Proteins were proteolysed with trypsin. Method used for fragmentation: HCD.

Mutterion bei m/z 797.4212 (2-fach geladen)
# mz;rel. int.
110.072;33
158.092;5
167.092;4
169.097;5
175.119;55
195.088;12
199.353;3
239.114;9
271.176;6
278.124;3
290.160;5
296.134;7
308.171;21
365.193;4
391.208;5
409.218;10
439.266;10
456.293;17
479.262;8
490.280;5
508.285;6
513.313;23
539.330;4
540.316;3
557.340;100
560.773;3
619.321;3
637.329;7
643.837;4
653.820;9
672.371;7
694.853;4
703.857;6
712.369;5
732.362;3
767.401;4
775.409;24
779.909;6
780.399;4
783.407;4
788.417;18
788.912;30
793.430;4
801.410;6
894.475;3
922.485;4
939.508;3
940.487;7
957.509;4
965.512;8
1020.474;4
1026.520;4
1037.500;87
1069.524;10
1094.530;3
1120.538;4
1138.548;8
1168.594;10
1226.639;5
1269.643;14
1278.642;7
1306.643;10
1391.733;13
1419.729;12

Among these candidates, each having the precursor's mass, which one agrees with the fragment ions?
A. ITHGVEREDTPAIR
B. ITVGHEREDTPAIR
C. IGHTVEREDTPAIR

C fits best. Series b and y, matched ions: 17 for A, 16 for B and 19 for C.

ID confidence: 99%
Fragment annotation: 175.119 = y1 | 456.293 = y4 | 557.340 = y5 | 672.371 = y6 | 801.410 = y7 | 957.509 = y8 | 479.262 = y8(2+) | 643.837 = y11(2+) | 712.369 = y12(2+) | 308.171 = b3 | 409.218 = b4 | 508.285 = b5 | 637.329 = b6 | 793.430 = b7 | 1037.500 = b9 | 1138.548 = b10 | 1306.643 = b12 | 653.820 = b12(2+) | 1419.729 = b13 | 158.092 = y1-NH3 | 271.176 = y2-NH3 | 439.266 = y4-NH3 | 539.330 = y5-H2O | 540.316 = y5-NH3 | 783.407 = y7-H2O | 939.508 = y8-H2O | 940.487 = y8-NH3 | 1069.524 = y9-NH3 | 1168.594 = y10-NH3 | 1269.643 = y11-NH3 | 703.857 = y12-NH3(2+) | 732.362 = y13-NH3(2+) | 290.160 = b3-H2O | 391.208 = b4-H2O | 490.280 = b5-H2O | 619.321 = b6-H2O | 1020.474 = b9-NH3 | 1120.538 = b10-H2O | 560.773 = b10-H2O(2+) | 1278.642 = a12 | 1391.733 = a13 | 788.417 = precursor-H2O(2+) | 788.912 = precursor-NH3(2+) | 167.092 = int(GH-CO) | 169.097 = int(PA) | 195.088 = int(GH) | 239.114 = int(HT) | 278.124 = int(GHT-H2O) | 296.134 = int(GHT) | 110.072 = imm H